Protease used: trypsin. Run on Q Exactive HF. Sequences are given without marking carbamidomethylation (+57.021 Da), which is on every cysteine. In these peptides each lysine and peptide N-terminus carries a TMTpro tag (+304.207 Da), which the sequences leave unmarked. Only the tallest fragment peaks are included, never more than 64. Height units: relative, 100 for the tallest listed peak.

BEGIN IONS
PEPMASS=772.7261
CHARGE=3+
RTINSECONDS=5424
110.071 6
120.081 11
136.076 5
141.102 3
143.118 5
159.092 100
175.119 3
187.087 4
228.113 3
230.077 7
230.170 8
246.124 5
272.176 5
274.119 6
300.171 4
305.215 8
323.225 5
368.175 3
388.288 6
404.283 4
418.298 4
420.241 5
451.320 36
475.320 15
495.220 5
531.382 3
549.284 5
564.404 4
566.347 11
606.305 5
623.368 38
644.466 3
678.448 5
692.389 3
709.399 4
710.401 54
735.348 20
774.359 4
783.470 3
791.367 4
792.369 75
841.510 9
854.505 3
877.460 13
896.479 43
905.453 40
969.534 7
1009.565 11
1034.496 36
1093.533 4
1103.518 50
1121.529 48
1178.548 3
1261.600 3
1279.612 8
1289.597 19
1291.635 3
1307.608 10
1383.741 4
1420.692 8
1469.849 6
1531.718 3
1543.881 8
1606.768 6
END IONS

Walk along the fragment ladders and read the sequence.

Given a precursor m/z of 772.7261 and a charge of 3+, the neutral mass equals 2315.156 Da.

Stepping through the y ions from the C-terminus, beginning from water plus a proton (19.018):
y1 451.320: +432.302 = K(+304.21)
y2 566.347: +115.027 = D
y3 623.368: +57.021 = G
y4 710.401: +87.033 = S
y5 896.479: +186.078 = W
y6 1009.565: +113.086 = L/I
What remains between the final y ion and the whole peptide (MH+)? 1306.60 = a gap, left open

b ladder (N-terminus first), start = proton (1.007):
b1 420.241: +419.234 = D with the terminal +304.21
b2 549.284: +129.043 = E
b3 606.305: +57.021 = G
b4 735.348: +129.043 = E
b5 792.369: +57.021 = G
b6 905.453: +113.084 = L/I
b7 1034.496: +129.043 = E
b8 1121.529: +87.033 = S
b9 1307.608: +186.079 = W
b10 1420.692: +113.084 = L/I
b11 1606.768: +186.076 = W

DEGEGIESWLWSGDK is the matched peptide, and its calculated mass is 2315.157 Da. Telling L from I takes more than these masses.

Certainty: confident, 99%
Peak assignments:
451.320	y1
566.347	y2
623.368	y3
710.401	y4
896.479	y5
1009.565	y6
420.241	b1
549.284	b2
606.305	b3
735.348	b4
792.369	b5
905.453	b6
1034.496	b7
1121.529	b8
1307.608	b9
1420.692	b10
1606.768	b11
692.389	y4-H2O
774.359	b5-H2O
1103.518	b8-H2O
1289.597	b9-H2O
877.460	a6
1093.533	a8
1279.612	a9
246.124	internal-SW-CO
272.176	internal-WL-CO
274.119	internal-SW
300.171	internal-WL
159.092	immonium W
305.215	whole tag